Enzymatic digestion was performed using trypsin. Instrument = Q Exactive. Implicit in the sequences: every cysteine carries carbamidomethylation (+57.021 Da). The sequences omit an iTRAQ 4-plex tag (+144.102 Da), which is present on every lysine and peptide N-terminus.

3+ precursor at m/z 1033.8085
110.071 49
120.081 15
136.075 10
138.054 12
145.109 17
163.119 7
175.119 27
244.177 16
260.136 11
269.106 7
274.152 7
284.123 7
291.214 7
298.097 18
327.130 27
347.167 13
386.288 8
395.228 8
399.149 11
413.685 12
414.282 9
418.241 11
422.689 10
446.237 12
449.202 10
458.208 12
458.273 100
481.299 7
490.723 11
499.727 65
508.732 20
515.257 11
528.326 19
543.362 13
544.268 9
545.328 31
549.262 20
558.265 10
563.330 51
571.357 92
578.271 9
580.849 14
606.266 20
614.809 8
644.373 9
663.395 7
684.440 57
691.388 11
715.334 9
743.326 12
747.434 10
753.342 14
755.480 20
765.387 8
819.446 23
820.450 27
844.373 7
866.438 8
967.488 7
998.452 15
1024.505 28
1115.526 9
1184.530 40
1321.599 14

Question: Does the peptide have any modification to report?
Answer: Yes, the peptide has deamidation on N1.

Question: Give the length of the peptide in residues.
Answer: It contains 26 residues.

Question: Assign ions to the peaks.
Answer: {"y_1": 175.119, "y_4": 563.330, "y_6": 765.387, "y_7": 866.438, "y_8": 967.488, "y_9": 1024.505, "y_10": 1184.530, "y_11": 1321.599, "b_1": 260.136, "b_2": 347.167, "b_3": 446.237, "b_4": 606.266, "b_5": 743.326, "b_6": 844.373, "b_6++": 422.689, "b_7++": 458.208, "b_8++": 508.732, "b_9": 1115.526, "b_9++": 558.265, "b_10++": 614.809, "b_6-H2O++": 413.685, "b_7-H2O++": 449.202, "b_8-H2O": 998.452, "b_8-H2O++": 499.727, "b_9-H2O++": 549.262, "a_3": 418.241, "a_4": 578.271, "a_5": 715.334, "MH internal": 269.106, "CH internal": 298.097, "H immonium": 110.071, "F immonium": 120.081, "intact tag": 145.109}

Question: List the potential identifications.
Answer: N[+0.9840]SVCHTATVIANSFMHCGTTSDQFLR (confidence 99%)

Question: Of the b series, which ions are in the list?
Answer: b1, b2, b3, b4, b5, b6, b7, b8, b9 and b10.

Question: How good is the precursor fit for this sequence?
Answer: Computed m/z 1033.8116, giving -3.0 ppm error.

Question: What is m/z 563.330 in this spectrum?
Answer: For m/z 563.330, the assignment is y_4: the last 4 residues (QFLR), charge 1+.

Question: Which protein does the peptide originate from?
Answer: 26S proteasome non-ATPase regulatory subunit 1 (Psmd1, Q3TXS7), residues 362 to 387.